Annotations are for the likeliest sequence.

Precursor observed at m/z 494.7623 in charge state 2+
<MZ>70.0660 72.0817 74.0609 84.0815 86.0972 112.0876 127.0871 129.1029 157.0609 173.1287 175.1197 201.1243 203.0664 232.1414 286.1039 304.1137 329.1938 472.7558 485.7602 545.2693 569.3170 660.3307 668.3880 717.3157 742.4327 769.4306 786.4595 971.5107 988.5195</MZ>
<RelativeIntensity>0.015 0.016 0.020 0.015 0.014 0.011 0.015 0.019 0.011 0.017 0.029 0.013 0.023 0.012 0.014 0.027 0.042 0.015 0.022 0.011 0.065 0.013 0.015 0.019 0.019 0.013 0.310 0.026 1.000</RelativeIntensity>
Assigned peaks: y1 +R = 175.1197 | y2 +G = 232.1414 | y3 +P = 329.1938 | y7 = 786.4595 | b2 +SD = 203.0664 | b3 +T = 304.1137 | b6 +VTR = 660.3307 | y5-NH3 = 569.3170 | y6-NH3 = 668.3880 | y7-NH3 = 769.4306 | b3-H2O = 286.1039 | parent-H2O 2+ = 485.7602 | parent = 988.5195 | P immonium = 70.0660 | V immonium = 72.0817 | T immonium = 74.0609 | R-NH3 immonium = 112.0876
Suggested sequence: SDTVTRPGR
Confidence: 0.99
Other contenders: nothing close
PTMs: none; Chemical formula: C39H69N15O15; Monoisotopic mass: 987.5098 Da; Precursor mass error: +0.3 ppm; Explained intensity: 89%; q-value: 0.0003; Neutral mass: 987.510 Da; Residues the ladder does not order: S1-D2, V4-R6

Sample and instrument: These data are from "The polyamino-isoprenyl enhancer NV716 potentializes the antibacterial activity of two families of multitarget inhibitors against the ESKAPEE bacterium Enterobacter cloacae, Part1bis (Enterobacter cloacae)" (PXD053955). Source species: Enterobacter cloacae. The sample: strain: ATCC 23355; material: cell lysate; extract: streptavidin enrichment of click-labelled proteins. The proteins were cleaved with trypsin. Instrument of acquisition: Q Exactive Plus. Fragment peaks have been charge-reduced to 1+ wherever their charge could be determined.